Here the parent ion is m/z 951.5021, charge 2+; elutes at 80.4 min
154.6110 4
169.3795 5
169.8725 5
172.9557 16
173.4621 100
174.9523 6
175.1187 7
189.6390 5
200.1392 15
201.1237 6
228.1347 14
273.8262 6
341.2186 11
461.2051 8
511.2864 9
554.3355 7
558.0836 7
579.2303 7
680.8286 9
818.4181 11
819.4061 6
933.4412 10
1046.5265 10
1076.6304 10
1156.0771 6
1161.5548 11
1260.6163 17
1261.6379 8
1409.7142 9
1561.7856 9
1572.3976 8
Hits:
  NILSTIVDIN(+0.98)GIWEGTR | strong, 90%
Chemical formula: C84H136N22O28
Theoretical neutral mass: 1900.9894 Da
Backbone bonds with an ion: 8 of 16
Order not shown by the fragments: N1-I2, S4-I6, G11-T16
Ion assignments: 175.1187 (y1+); 818.4181 (y7+); 933.4412 (y8+); 1046.5265 (y9+); 1161.5548 (y10+); 1260.6163 (y11+); 1561.7856 (y14+); 228.1347 (b2+); 341.2186 (b3+); 511.2864 (b5-H2O+); 200.1392 (a2+)

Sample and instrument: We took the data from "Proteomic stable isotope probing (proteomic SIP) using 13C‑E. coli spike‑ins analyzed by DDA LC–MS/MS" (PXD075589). Sample details: organism: mouse gut microbiome with Escherichia coli spike-in; material: feces peptides spiked with E. coli peptides; treatment: 13C-labeled E. coli peptide spike-in; dose: 2 atom% 13C. Proteolytic enzyme: trypsin. Instrument: Orbitrap Fusion, HCD.